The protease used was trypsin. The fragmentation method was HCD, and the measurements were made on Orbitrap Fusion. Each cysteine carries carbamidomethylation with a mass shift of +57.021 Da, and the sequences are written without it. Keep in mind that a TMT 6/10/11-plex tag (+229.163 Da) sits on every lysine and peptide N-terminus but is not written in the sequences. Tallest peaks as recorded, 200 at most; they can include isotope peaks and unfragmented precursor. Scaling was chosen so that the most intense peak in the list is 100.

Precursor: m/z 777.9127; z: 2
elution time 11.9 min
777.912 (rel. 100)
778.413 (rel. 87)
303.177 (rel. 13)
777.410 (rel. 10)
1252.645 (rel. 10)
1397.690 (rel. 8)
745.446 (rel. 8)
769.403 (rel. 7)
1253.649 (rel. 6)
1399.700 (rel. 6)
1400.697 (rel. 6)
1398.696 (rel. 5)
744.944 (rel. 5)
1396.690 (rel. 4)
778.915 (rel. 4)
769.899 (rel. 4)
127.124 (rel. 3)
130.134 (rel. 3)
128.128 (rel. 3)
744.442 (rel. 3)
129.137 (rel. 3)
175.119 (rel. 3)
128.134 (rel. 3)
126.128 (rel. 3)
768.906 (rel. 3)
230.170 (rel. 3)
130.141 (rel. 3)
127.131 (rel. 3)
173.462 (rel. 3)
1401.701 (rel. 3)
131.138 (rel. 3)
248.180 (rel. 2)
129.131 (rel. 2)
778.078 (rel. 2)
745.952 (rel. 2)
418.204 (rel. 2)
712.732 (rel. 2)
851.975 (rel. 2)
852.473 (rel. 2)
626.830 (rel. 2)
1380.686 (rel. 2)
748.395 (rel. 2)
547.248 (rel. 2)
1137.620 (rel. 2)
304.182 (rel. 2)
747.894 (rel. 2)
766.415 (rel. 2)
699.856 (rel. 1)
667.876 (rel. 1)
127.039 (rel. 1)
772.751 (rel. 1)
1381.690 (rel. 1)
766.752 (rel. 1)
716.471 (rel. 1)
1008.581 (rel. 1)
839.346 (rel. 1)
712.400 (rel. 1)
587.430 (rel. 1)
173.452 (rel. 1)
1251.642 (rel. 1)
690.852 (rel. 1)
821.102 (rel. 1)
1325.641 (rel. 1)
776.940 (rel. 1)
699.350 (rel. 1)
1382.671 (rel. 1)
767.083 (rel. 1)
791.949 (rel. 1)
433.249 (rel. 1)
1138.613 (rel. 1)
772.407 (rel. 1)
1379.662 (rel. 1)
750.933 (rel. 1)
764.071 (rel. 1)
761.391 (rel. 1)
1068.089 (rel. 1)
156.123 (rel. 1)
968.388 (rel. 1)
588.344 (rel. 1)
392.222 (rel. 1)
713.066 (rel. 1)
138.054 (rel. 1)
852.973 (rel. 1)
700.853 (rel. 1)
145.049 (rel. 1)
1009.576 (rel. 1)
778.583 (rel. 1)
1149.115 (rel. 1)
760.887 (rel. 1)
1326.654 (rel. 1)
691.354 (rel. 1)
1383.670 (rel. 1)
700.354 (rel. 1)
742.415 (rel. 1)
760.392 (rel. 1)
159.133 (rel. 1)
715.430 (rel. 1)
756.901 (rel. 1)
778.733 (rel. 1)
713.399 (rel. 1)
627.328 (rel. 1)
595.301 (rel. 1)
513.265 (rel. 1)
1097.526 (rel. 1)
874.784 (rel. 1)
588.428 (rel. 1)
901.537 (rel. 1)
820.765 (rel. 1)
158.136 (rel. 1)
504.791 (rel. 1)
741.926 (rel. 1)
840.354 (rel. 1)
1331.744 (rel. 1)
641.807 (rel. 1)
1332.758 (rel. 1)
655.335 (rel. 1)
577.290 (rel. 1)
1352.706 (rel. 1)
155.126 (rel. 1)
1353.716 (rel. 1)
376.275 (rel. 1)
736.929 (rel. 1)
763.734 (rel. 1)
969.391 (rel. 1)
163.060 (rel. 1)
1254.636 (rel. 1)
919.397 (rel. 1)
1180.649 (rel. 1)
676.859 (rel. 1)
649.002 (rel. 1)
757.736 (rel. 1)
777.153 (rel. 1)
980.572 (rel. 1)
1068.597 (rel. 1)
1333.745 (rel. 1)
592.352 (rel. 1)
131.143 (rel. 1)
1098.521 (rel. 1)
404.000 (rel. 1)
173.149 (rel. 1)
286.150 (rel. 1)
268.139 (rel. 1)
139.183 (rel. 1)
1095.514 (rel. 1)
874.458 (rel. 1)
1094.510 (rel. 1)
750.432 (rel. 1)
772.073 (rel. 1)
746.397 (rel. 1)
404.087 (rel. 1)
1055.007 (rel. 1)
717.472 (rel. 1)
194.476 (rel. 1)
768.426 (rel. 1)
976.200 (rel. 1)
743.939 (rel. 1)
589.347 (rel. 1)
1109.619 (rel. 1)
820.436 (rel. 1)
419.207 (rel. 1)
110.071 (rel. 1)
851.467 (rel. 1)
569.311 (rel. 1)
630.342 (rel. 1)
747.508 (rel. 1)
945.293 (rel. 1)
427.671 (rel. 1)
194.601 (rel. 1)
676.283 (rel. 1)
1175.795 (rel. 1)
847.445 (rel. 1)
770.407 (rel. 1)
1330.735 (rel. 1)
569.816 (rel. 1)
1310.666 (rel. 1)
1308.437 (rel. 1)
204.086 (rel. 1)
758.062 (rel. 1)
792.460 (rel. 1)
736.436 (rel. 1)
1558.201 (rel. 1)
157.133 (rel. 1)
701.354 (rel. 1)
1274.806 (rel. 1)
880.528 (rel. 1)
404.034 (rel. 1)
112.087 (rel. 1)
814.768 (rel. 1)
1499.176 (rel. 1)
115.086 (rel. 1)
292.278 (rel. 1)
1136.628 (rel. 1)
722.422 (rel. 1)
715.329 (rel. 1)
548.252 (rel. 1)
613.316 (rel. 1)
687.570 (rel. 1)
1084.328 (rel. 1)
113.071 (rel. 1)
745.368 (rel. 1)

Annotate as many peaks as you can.
175.119: y1 +R, 303.177: y3 +GA, 418.204: y4 +D, 547.248: y5 +E, 676.283: y6 +E, 839.346: y7 +Y, 968.388: y8 +E, 587.430: b1 +K, 716.471: b2 +E, 1008.581: b4 +YE, 504.791: b4^2+, 1137.620: b5 +E, 569.311: b5^2+, 1252.645: b6 +D, 626.830: b6^2+, 655.335: b7^2+ +G, 1380.686: b8 +A, 690.852: b8^2+, 286.150: y3-NH3, 1109.619: a5, 1352.706: a8, 768.906: p-H2O^2+, 769.403: p-NH3^2+, 777.912: p^2+, 112.087: imm(R-NH3), 230.170: cleaved tag, 126.128: reporter ion, 127.124: reporter ion, 127.131: reporter ion, 128.128: reporter ion, 128.134: reporter ion, 129.131: reporter ion, 129.137: reporter ion, 130.134: reporter ion, 130.141: reporter ion, 131.138: reporter ion, 131.143: reporter ion, 304.182: y3 iso1, 419.207: y4 iso1, 548.252: y5 iso1, 569.816: b5^2+ iso1, 588.428: b1 iso1, 627.328: b6^2+ iso1, 691.354: b8^2+ iso1, 717.472: b2 iso1, 769.899: p-NH3^2+ iso1, 770.407: p-NH3^2+ iso2, 778.413: p^2+ iso1, 778.915: p^2+ iso2, 840.354: y7 iso1, 969.391: y8 iso1, 1009.576: b4 iso1, 1253.649: b6 iso1, 1353.716: a8 iso1, 1381.690: b8 iso1

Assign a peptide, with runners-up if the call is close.
KEYEEDGAR, 0.99

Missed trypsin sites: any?
1 missed: after K1.